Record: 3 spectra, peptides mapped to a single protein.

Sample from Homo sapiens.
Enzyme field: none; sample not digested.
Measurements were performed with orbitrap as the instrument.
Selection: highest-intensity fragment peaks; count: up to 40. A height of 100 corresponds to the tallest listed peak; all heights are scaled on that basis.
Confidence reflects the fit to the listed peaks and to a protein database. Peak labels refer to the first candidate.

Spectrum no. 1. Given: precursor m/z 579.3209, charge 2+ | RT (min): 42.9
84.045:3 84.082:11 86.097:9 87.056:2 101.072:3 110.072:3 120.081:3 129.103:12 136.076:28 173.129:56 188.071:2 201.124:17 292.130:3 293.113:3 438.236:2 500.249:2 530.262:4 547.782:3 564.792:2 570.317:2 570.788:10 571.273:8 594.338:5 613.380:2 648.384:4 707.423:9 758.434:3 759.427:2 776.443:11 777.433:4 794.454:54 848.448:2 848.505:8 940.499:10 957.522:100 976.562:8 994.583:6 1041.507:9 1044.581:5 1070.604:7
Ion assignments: 438.236: y3, 594.338: y4, 707.423: y5, 794.454: y6, 957.522: y7, 1070.604: y8, 201.124: b2, 848.505: b7, 976.562: b8, 292.130: y2-H2O, 293.113: y2-NH3, 776.443: y6-H2O, 777.433: y6-NH3, 940.499: y7-NH3, 173.129: a2, 570.317: precursor-H2O++, 84.045: imm(Q-NH3), 84.082: imm(K-NH3), 86.097: imm(L/I), 101.072: imm(Q), 136.076: imm(Y)
Likeliest peptide: SLYSIRKQY
Match confidence: 99%

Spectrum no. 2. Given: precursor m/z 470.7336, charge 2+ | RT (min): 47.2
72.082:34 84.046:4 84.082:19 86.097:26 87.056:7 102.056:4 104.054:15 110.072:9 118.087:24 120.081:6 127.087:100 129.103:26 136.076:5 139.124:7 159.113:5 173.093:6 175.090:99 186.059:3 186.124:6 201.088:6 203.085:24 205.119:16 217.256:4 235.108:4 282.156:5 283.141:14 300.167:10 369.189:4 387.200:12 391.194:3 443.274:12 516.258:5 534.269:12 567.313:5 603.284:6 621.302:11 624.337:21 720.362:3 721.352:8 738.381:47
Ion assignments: 118.087: y1, 205.119: y2, 567.313: y5, 624.337: y6, 738.381: y7, 203.085: b2, 721.352: y7-NH3, 175.090: a2, 186.124: int GK, 235.108: int SF, 300.167: int NGK, 387.200: int NGKS, 72.082: imm(V), 84.082: imm(K-NH3), 87.056: imm(N), 104.054: imm(M), 120.081: imm(F)
Likeliest peptide: AMNGKSFSV
Match confidence: 99%

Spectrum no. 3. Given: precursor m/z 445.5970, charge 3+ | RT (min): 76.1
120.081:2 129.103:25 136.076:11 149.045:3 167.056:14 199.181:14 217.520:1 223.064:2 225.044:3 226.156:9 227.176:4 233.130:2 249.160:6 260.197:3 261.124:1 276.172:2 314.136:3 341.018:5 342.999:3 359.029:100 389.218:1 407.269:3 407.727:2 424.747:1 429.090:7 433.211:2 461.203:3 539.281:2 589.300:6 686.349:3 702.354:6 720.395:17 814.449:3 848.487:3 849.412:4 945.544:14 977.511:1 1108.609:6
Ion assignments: 260.197: y2, 407.269: y3, 720.395: y6, 848.487: y7, 424.747: y7++, 945.544: y8, 1108.609: y9, 227.176: b2, 199.181: a2, 314.136: int PTD, 389.218: int YPK, 461.203: int PTDF, 539.281: int PKPTD, 589.300: int PTDFK, 686.349: int PKPTDF, 120.081: imm(F), 136.076: imm(Y)
Likeliest peptide: ILYPKPTDFKL
Match confidence: 99%

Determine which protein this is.
Polyamine-transporting ATPase 13A3 (ATP13A3, Q9H7F0).

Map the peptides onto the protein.
SLYSIRKQY (249-257), ILYPKPTDFKL (396-406), AMNGKSFSV (829-837).

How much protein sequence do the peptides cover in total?
29 of 1226 residues; coverage 2%.